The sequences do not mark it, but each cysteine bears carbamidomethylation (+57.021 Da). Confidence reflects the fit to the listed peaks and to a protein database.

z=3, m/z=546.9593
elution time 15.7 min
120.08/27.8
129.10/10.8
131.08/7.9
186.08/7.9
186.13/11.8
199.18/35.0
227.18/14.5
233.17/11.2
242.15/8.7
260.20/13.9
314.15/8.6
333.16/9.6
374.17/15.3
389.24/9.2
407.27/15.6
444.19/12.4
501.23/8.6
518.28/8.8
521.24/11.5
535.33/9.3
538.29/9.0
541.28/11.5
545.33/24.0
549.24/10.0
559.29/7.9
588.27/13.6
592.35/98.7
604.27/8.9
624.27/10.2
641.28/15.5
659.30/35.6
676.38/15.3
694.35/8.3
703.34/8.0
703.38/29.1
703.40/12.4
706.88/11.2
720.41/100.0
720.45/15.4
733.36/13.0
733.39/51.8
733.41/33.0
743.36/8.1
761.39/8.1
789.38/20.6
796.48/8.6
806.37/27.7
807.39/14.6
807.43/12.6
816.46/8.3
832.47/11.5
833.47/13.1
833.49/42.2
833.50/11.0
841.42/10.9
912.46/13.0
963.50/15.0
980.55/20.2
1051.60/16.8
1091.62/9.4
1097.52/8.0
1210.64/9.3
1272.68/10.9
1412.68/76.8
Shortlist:
- GKPFEFTVGMGEVIK	probable, 90%
- LISDINAAWHELEK	outside chance, 5%
More than one sequence is compatible with the scan.
PTMs: none | Molecular formula: C76H119N17O21S | Monoisotopic mass: 1637.8487 Da | Share of listed intensity explained: 20% | Precursor neutral mass: 1637.856 Da | Order not fixed by the main ion series: G1-K2, P3-E5, F6-T7, G11-V13, I14-K15
Ion assignments for the first candidate: F immonium at 120.08 | y1-H2O at 129.10 | b2 at 186.13 | y2 at 260.20 | prec-NH3+++ at 541.28 | y5 at 545.33 | b5 at 559.29 | y6 at 676.38 | y7 at 733.39 | b7-H2O at 789.38 | b7 at 807.39 | y8 at 832.47 | b9 at 963.50

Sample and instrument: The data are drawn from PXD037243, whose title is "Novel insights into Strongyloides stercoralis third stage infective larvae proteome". Organism(s): Strongyloides stercoralis. The sample: material: infective third-stage larvae (iL3); time: 3 days agar plate culture; extract: RapiGest SF in TEAB lysate, tryptic digest. Protease for the digest: trypsin. Mass spectrometer: TripleTOF 5600.